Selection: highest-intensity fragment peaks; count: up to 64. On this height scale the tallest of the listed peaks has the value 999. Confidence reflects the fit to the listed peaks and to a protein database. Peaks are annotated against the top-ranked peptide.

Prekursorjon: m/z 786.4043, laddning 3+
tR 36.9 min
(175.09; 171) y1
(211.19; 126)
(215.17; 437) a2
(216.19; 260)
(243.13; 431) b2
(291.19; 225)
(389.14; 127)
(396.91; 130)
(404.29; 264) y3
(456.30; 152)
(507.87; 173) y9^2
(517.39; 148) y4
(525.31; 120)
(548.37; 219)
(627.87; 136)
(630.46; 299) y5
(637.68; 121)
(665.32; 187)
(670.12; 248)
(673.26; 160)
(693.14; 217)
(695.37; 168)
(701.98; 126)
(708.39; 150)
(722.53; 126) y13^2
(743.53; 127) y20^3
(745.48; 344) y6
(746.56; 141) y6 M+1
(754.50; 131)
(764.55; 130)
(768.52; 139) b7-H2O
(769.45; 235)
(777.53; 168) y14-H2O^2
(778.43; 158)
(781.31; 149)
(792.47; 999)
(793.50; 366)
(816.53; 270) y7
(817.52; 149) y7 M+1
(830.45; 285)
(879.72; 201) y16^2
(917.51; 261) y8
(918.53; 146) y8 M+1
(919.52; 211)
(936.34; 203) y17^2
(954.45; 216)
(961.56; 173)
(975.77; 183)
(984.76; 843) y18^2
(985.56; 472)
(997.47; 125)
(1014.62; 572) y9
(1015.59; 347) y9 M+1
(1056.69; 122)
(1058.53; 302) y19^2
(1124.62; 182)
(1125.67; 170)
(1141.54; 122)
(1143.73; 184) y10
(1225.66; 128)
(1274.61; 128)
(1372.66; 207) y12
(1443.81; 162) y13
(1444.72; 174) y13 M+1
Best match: ELFPLADKANDEPTADLLTQR
ID confidence: 0.99
Alternative assignments: none
Modified residues: none | Chemical formula: C103H165N27O36 | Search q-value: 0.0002 | Precursor neutral mass: 2356.191 Da

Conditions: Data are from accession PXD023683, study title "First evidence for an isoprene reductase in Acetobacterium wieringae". Conditions of this sample: organism: enrichment culture (Acetobacterium wieringae and Comamonas sp.); material: cells; medium: H2/bicarbonate minimal medium; treatment: no isoprene; time: 10 days. The peptides come from proteins digested with trypsin. Instrument: Orbitrap Fusion Lumos; fragmentation: HCD. Fragments were measured at unit resolution, so match them within 0.5 m/z.